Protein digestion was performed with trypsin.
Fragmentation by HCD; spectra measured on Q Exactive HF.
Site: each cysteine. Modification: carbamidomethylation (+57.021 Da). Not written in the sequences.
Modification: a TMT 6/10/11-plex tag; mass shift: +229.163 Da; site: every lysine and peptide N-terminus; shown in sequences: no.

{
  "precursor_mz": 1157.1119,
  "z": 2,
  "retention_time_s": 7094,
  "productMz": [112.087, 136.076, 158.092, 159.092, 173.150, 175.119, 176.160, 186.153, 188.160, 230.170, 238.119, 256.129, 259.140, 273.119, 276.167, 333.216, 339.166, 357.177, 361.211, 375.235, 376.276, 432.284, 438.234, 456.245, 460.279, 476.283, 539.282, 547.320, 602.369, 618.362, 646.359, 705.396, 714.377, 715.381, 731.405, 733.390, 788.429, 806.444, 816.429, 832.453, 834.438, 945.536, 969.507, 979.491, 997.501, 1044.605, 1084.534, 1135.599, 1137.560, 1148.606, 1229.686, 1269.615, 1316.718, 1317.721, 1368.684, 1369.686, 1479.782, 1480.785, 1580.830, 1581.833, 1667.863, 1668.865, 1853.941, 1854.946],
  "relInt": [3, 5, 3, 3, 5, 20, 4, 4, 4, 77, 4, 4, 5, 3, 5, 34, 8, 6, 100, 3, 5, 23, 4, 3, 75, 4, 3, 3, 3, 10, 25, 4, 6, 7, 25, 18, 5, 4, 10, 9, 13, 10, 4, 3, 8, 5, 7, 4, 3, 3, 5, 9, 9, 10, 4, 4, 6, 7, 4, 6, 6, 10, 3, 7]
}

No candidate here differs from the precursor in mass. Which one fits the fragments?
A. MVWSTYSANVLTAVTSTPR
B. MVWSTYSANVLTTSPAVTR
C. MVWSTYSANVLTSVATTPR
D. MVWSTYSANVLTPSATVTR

D

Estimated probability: 99%
What each peak is: 112.087 -> Imm-R-17; 136.076 -> Imm-Y; 158.092 -> y1-17; 159.092 -> Imm-W; 175.119 -> y1; 230.170 -> tag ion; 238.119 -> int PSA-18; 256.129 -> int PSA; 259.140 -> y2-17; 273.119 -> int SAN; 276.167 -> y2; 333.216 -> a1; 357.177 -> int TPSA; 361.211 -> b1; 375.235 -> y3; 432.284 -> a2; 456.245 -> int PSATV; 460.279 -> b2; 476.283 -> y4; 547.320 -> y5; 618.362 -> a3; 646.359 -> b3; 705.396 -> a4; 714.377 -> y7-17; 715.381 -> b4-18; 731.405 -> y7; 733.390 -> b4; 806.444 -> a5; 816.429 -> b5-18; 832.453 -> y8; 834.438 -> b5; 945.536 -> y9; 969.507 -> a6; 979.491 -> b6-18; 997.501 -> b6; 1044.605 -> y10; 1084.534 -> b7; 1137.560 -> b8-18; 1148.606 -> parent-17^2; 1229.686 -> y12; 1269.615 -> b9; 1316.718 -> y13; 1317.721 -> y13 isotope; 1368.684 -> b10; 1369.686 -> b10 isotope; 1479.782 -> y14; 1480.785 -> y14 isotope; 1580.830 -> y15; 1581.833 -> y15 isotope; 1667.863 -> y16; 1668.865 -> y16 isotope; 1853.941 -> y17; 1854.946 -> y17 isotope